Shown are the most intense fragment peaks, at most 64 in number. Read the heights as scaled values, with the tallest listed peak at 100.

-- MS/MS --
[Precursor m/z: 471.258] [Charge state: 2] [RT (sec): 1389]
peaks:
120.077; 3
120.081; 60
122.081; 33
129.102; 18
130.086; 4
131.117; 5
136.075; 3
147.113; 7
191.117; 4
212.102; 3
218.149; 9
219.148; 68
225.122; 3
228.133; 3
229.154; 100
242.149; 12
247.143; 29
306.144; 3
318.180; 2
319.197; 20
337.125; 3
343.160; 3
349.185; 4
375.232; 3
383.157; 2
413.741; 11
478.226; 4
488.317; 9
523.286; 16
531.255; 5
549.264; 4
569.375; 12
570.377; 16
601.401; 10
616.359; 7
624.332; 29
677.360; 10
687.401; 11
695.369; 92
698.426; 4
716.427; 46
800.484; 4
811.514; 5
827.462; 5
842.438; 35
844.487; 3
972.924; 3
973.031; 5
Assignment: VFATGFTAK (99%)
Modifications: none
Bonds covered: 7 of 8
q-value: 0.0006
Measured neutral mass: 940.501 Da
Residues the ladder does not order: G5-F6
Assignments: 120.081 = imm. F; 129.102 = y1-H2O; 130.086 = y1-NH3; 147.113 = y1; 218.149 = y2; 219.148 = a2; 225.122 = y4-NH3++; 247.143 = b2; 306.144 = int TGF; 318.180 = b3; 319.197 = y3; 523.286 = y5; 624.332 = y6; 677.360 = y7-H2O; 695.369 = y7; 842.438 = y8

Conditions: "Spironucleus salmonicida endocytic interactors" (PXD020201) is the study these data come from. Species: Spironucleus salmonicida. The sample: extract: native anti-HA co-immunoprecipitation eluate. The protein sample was treated with trypsin for digestion. Mass spectrometer: Orbitrap Fusion Lumos.